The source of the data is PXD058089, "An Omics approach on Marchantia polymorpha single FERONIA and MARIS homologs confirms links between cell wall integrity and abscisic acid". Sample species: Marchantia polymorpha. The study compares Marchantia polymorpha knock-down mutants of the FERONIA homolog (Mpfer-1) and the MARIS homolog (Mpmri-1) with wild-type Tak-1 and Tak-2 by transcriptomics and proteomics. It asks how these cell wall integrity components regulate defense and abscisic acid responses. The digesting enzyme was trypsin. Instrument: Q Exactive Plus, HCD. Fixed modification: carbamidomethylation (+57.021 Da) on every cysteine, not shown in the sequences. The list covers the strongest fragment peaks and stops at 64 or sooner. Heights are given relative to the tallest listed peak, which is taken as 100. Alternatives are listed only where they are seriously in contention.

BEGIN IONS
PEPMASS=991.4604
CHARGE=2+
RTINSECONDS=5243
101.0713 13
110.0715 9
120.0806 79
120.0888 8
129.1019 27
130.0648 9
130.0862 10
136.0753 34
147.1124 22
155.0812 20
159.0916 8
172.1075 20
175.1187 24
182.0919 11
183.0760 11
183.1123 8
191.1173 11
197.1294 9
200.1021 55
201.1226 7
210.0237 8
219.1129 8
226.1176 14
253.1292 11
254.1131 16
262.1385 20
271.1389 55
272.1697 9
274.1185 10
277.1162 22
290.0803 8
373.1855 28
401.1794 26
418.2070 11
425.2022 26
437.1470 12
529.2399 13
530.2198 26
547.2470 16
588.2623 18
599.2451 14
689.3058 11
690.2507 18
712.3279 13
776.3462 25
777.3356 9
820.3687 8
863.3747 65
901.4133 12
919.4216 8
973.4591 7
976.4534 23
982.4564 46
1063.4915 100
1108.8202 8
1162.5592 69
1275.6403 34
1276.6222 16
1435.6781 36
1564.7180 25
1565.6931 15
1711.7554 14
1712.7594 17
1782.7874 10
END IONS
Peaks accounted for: 101.0713: a(1), 120.0806: F immonium, 129.1019: y(1)-H2O, 130.0862: y(1)-NH3, 136.0753: Y immonium, 147.1124: y(1), 172.1075: a(2), 182.0919: b(2)-H2O, 183.0760: b(2)-NH3, 183.1123: internal-SI-H2O, 191.1173: internal-AF-CO, 200.1021: b(2), 201.1226: internal-SI, 219.1129: internal-AF, 253.1292: b(3)-H2O, 254.1131: b(3)-NH3, 262.1385: y(2), 271.1389: b(3), 274.1185: internal-CL, 277.1162: internal-FE, 290.0803: internal-EC, 401.1794: b(4)-NH3, 418.2070: b(4), 425.2022: y(3), 437.1470: internal-FEC, 529.2399: b(5)-H2O, 530.2198: b(5)-NH3, 547.2470: b(5), 588.2623: y(4), 689.3058: y(5), 690.2507: b(6)-NH3, 776.3462: y(6), 820.3687: b(7), 863.3747: y(7), 901.4133: b(8)-H2O, 919.4216: b(8), 976.4534: y(8), 982.4564: precursor-H2O(2+), 1063.4915: y(9), 1162.5592: y(10), 1275.6403: y(11), 1435.6781: y(12), 1564.7180: y(13), 1711.7554: y(14), 1712.7594: y(14) iso1
Likeliest peptide: QAAFECLVSISSTYYDK, very high
Modifications: only the fixed ones | Molecular formula: C88H132N20O30S | Calculated monoisotopic mass: 1980.9139 Da | Precursor mass error: -3.9 ppm | Matched intensity: 82% | Bonds covered: 15 of 16 | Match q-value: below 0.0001 | Protein: Importin N-terminal domain-containing protein (AXG93_369s1380, A0A176VSM4) | Observed mass: 1980.906 Da | Residues the ladder does not order: Q1-A2